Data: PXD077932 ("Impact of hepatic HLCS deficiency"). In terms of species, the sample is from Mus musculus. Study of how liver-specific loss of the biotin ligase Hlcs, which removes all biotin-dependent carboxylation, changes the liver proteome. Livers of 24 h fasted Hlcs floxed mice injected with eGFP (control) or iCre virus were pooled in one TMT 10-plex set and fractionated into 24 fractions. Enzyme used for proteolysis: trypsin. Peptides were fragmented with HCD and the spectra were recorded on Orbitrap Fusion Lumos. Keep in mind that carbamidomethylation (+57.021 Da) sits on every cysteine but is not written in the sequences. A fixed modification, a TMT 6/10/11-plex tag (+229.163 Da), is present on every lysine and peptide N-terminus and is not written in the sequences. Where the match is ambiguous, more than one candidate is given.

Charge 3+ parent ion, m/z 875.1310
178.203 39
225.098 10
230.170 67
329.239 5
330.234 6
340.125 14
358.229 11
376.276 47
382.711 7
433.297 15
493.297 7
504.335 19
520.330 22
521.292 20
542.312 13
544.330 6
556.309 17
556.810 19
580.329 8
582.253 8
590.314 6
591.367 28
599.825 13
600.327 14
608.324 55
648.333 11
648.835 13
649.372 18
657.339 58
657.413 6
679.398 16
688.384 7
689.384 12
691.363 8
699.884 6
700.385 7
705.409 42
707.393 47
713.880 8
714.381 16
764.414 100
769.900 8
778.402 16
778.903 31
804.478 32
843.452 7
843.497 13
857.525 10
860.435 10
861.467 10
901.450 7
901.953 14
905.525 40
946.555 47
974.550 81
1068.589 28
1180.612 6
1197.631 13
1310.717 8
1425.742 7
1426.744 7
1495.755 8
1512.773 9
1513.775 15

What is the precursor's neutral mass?
That works out to 2622.371 Da: (m/z − 1.00728) × 3.

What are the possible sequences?
1. GAYSVGPLHSDLEYTVNSQK (prob. 99%)

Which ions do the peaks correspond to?
225.098 = HS internal; 230.170 = whole tag; 330.234 = a2; 340.125 = HSD internal; 358.229 = b2; 376.276 = y1; 493.297 = a3; 504.335 = y2; 521.292 = b3; 556.309 = b9 2+; 556.810 = b9 2+ iso1; 580.329 = a4; 590.314 = b4-H2O; 591.367 = y3; 599.825 = b10 2+; 600.327 = b10 2+ iso1; 608.324 = b4; 648.333 = b11-H2O 2+; 648.835 = b11-H2O 2+ iso1; 657.339 = b11 2+; 679.398 = a5; 688.384 = y4-NH3; 689.384 = b5-H2O; 705.409 = y4; 707.393 = b5; 713.880 = b12 2+; 764.414 = b6; 778.402 = b13 2+; 778.903 = b13 2+ iso1; 804.478 = y5; 843.452 = b7-H2O; 861.467 = b7; 901.450 = b15-H2O 2+; 901.953 = b15-H2O 2+ iso1; 905.525 = y6; 946.555 = a8; 974.550 = b8; 1068.589 = y7; 1197.631 = y8; 1310.717 = y9; 1425.742 = y10; 1426.744 = b12; 1495.755 = y11-NH3; 1512.773 = y11; 1513.775 = y11 iso1

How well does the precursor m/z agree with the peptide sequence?
The theoretical value, m/z 875.1305, yields a relative error of +0.6 ppm.

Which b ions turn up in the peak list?
b2, b3, b4, b5, b6, b7, b8, b9, b10, b11, b12 and b13.

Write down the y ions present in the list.
y1, y2, y3, y4, y5, y6, y7, y8, y9, y10 and y11.

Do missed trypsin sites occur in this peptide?
It has none.